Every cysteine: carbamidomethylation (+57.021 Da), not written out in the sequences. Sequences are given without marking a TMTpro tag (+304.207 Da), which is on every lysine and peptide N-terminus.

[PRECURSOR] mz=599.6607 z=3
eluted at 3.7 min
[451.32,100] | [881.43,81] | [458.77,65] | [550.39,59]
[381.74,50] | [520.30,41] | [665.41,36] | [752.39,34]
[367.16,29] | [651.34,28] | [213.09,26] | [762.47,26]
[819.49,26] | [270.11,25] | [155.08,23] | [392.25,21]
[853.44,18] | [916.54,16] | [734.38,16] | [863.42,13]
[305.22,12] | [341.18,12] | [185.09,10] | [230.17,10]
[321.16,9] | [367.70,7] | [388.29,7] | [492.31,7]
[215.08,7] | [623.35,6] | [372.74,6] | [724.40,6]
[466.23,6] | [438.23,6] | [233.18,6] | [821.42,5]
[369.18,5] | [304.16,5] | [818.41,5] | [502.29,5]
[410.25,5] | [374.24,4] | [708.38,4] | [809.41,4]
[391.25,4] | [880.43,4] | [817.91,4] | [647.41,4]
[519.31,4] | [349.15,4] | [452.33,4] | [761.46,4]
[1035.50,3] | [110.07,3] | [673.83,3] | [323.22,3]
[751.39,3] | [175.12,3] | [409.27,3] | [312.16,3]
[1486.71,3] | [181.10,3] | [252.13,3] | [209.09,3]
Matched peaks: 451.32 (y1), 550.39 (y2), 665.41 (y3), 762.47 (y4), 381.74 (y4++), 819.49 (y5), 410.25 (y5++), 916.54 (y6), 458.77 (y6++), 392.25 (b1), 520.30 (b2), 651.34 (b3), 752.39 (b4), 881.43 (b5), 1035.50 (b7), 647.41 (y3-H2O), 372.74 (y4-H2O++), 502.29 (b2-H2O), 734.38 (b4-H2O), 863.42 (b5-H2O), 492.31 (a2), 623.35 (a3), 853.44 (a5), 155.08 (internal PG), 185.09 (internal PD-CO), 213.09 (internal PD), 252.13 (internal PGP), 270.11 (internal GPD), 312.16 (internal PDV), 367.16 (internal PGPD), 466.23 (internal PGPDV), 305.22 (intact tag)
Candidates, best first:
1. SQMTEPGPDVK (99%)
Formula: C65[13C]14H131N15[15N]4O25S
Bond coverage: 10 of 10
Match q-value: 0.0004
Source protein: Protein IMPACT (IMPACT, Q9P2X3)
Position in protein: 117-127
Organism: Homo sapiens
Measured neutral mass: 1795.960 Da

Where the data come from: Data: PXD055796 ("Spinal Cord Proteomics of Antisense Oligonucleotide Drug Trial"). Sample from Homo sapiens. The sample: run type: fraction series; material: spinal cord tissue; extract: high-pH reversed-phase peptide fraction; fraction: 62. Proteolysis: trypsin. MS/MS on Orbitrap Astral, fragmentation by HCD.